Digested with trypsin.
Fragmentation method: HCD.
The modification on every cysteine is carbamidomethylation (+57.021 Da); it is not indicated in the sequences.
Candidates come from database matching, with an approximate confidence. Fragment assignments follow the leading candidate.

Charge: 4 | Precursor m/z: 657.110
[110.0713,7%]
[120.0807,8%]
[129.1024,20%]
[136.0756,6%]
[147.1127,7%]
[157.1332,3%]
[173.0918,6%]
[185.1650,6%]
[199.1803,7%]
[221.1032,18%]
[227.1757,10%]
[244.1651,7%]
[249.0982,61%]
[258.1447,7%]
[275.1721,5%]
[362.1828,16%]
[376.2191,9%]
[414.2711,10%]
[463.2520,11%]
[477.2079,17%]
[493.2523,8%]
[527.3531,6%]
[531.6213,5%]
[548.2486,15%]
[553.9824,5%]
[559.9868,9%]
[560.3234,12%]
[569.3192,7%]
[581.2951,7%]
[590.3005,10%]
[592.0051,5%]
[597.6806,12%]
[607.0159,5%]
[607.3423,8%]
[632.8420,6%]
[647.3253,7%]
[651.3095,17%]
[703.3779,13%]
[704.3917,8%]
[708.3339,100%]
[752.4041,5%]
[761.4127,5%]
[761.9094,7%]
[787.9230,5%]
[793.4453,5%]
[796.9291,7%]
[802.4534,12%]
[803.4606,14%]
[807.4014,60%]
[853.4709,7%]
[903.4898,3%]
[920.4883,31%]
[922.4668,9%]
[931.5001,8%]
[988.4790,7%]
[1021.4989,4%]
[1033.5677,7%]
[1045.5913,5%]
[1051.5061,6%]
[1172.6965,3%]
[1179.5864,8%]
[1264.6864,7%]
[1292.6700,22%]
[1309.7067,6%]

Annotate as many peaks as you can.
147.1127 y1; 275.1721 y2; 376.2191 y3; 463.2520 y4; 651.3095 y6; 708.3339 y7; 807.4014 y8; 920.4883 y9; 1033.5677 y10; 249.0982 b2; 362.1828 b3; 477.2079 b4; 548.2486 b5; 647.3253 b6; 1179.5864 b11; 590.3005 b11^2; 1292.6700 b12; 761.4127 b14^2; 796.9291 b15^2; 531.6213 b15^3; 853.4709 b16^2; 569.3192 b16^3; 607.0159 b17^3; 129.1024 y1-H2O; 258.1447 y2-NH3; 581.2951 b11-H2O^2; 752.4041 b14-H2O^2; 787.9230 b15-H2O^2; 221.1032 a2; 1264.6864 a12; 173.0918 internal TA; 199.1803 internal IL-CO; 227.1757 internal IL; 414.2711 internal IKTA; 110.0713 imm H; 120.0807 imm F; 761.9094 b14^2+i

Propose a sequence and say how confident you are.
[Gln->pyro-Glu]-QHIDAVARFTGIKTAILVGGMSTQK
Estimated confidence: 99%

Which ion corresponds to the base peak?
What appears at m/z 708.3339 is y7, namely the last 7 residues (GGMSTQK), charge 1+.